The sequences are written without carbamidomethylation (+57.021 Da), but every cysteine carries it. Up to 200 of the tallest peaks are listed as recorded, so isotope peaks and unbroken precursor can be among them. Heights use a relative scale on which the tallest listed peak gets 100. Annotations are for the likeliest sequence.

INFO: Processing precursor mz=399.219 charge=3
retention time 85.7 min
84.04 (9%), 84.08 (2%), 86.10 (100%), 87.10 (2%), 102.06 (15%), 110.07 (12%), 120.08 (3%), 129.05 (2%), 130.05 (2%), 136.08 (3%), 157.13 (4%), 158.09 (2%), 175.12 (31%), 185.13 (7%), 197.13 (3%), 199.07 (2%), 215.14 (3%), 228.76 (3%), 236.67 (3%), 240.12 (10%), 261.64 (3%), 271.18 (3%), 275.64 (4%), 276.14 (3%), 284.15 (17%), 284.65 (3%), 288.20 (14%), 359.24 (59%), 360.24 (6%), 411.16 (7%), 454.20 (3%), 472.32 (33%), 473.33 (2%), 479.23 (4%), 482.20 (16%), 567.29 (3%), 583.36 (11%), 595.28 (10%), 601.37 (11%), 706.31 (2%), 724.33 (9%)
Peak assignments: E-H2O immonium (84.04); L/I immonium (86.10); L/I immonium isotope (87.10); E immonium (102.06); H immonium (110.07); AL-CO internal (157.13); y1-NH3 (158.09); y1 (175.12); AL internal (185.13); y4++ (236.67); y2-NH3 (271.18); y2 (288.20); y3 (359.24); y3 isotope (360.24); b4 (411.16); a5 (454.20); y4 (472.32); y4 isotope (473.33); b5 (482.20); a6 (567.29); y5-H2O (583.36); b6 (595.28); y5 (601.37); b7-H2O (706.31); b7 (724.33)
Sequence: GTHDALEIAIR (confidence 99%)
Chemical formula: C51H86N16O17
Calculated mass: 1194.6357 Da
Backbone bonds with an ion: 7 of 10
Protein: Peptidase M24 domain-containing protein (CELE_W08E12.7, Q9N5B3)
Protein positions: 156-166
Species: Caenorhabditis elegans
Measured neutral mass: 1194.635 Da
Stretches of unproven order: G1-D4

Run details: This sample is of Caenorhabditis elegans origin. Sample details: material: whole animals, neuronal proteins labelled by TurboID; genotype: pan-neuronal pkc-1(A160E) gain of function; pan-neuronal TurboID; time: young adult; extract: streptavidin-enriched proteins, total peptides. Digestion was done with trypsin. How were the spectra acquired? On Q Exactive HF, using HCD.